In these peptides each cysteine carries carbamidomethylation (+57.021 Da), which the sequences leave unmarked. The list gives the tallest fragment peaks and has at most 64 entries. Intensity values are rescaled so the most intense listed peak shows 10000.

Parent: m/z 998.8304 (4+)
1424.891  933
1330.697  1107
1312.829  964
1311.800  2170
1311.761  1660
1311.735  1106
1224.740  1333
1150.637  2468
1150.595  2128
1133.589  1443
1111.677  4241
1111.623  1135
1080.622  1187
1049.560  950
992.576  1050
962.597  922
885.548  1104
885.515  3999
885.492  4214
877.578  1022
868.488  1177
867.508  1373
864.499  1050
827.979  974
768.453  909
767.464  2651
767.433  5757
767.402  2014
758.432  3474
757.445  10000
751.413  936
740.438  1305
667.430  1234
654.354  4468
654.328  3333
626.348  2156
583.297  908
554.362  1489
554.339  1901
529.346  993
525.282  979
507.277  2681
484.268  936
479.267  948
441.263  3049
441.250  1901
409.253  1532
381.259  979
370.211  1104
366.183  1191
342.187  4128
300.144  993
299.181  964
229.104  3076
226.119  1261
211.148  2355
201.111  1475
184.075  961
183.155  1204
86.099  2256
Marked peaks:
ion	m/z
y5	529.346
y7 +PM	757.445
y8 +Q	885.492
y10 +LI	1111.677
y11 +L	1224.740
y12 +S	1311.800
y13 +I	1424.891
y15(2+) +ET	827.979
b3 +NAL	299.181
b4 +A	370.211
b5 +H	507.277
b6 +F	654.328
b7 +L	767.433
b8 +P	864.499
b9 +Q	992.576
b10 +G	1049.560
b10(2+)	525.282
b11 +T	1150.595
y7-NH3	740.438
y8-NH3	868.488
b11-NH3	1133.589
b13-H2O	1330.697
a6	626.348
PM-CO internal	201.111
LP internal	211.148
PQ internal	226.119
PM internal	229.104
PMA internal	300.144
IPM internal	342.187
PTPL internal	409.253
PMLV internal	441.250
PMALA internal	484.268
PMLVI internal	554.339
PMLVII internal	667.430
immonium L/I	86.099
What it could be:
* NALAHFLPQGTPTPLIPMLVIIETISLLIQPMALAVR, high, 90%
Elemental formula: C186H311N45O47S2; Mass error: +3.9 ppm; From protein: ATP synthase F(0) complex subunit a (MT-ATP6, P00846); Residues whose order the peaks leave open: N1-L3, P12-I22, E23-T24, P31-M32, A33-R37

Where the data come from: The sample was taken from Homo sapiens. Protease used: trypsin. Spectra were acquired on TripleTOF 5600.